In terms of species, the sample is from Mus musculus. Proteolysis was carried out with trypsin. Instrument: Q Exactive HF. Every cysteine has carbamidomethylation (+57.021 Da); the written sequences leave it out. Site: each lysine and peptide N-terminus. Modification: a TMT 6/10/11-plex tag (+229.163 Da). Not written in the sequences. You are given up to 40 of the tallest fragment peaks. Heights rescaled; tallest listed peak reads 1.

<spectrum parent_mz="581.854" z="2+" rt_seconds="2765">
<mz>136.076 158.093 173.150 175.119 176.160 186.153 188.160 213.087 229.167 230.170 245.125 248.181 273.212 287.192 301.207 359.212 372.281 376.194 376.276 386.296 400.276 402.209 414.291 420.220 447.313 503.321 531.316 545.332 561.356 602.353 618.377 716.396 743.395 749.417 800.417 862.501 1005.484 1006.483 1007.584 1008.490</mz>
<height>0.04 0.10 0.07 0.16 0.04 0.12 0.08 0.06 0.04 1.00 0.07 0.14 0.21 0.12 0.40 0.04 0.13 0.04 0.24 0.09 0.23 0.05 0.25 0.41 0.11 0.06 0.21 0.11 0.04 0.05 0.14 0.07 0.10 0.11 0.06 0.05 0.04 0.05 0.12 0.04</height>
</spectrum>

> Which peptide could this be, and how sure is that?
{"AIMGNAK": "99%"}

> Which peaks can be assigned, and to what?
- cleaved tag, 230.170
- b1, 301.207
- b2, 414.291
- y1, 376.276
- a1, 273.212
- y4, 618.377
- b3, 545.332
- y2, 447.313
- y5, 749.417
- a2, 386.296
- b5, 716.396
- y6, 862.501
- b4, 602.353
- y3, 561.356